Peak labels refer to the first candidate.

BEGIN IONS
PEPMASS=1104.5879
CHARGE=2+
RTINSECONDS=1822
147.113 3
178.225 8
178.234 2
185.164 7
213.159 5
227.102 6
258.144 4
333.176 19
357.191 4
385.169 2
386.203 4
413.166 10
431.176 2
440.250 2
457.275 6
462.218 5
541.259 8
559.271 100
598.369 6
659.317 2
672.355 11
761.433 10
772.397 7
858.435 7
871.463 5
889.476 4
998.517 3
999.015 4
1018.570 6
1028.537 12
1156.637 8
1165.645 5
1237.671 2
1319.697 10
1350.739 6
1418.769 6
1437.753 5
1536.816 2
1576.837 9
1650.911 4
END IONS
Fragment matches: [(147.113, "y1 +K"), (333.176, "y3 +GE"), (462.218, "y4 +E"), (559.271, "y5 +P"), (672.355, "y6 +I"), (858.435, "y7 +W"), (1028.537, "y9 +GL"), (1156.637, "y10 +K"), (1319.697, "y11 +Y"), (1418.769, "y12 +V"), (1576.837, "y14 +GT"), (998.517, "y19²⁺"), (213.159, "b2 +VL"), (889.476, "b10"), (1350.739, "b14"), (1536.816, "b15 +W"), (258.144, "y2-H2O"), (541.259, "y5-H2O"), (772.397, "b9-H2O"), (871.463, "b10-H2O"), (185.164, "a2"), (227.102, "int PE"), (357.191, "int GLW"), (413.166, "int PEGE"), (999.015, "y19²⁺ isotope")]
Putative IDs:
#1 VLGSGAFGTVYKGLWIPEGEK 99%
Calculated mass: 2207.1627 Da | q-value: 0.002 | Taxon: Homo sapiens

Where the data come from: Taxon: Homo sapiens. Recorded for this sample: material: EGFR immunoprecipitate from colorectal cancer cells (in-gel digest); extract: EGFR immunoprecipitation, ~170 kDa gel band. Protein digestion was performed with trypsin. Run on Orbitrap Fusion, fragmented with HCD.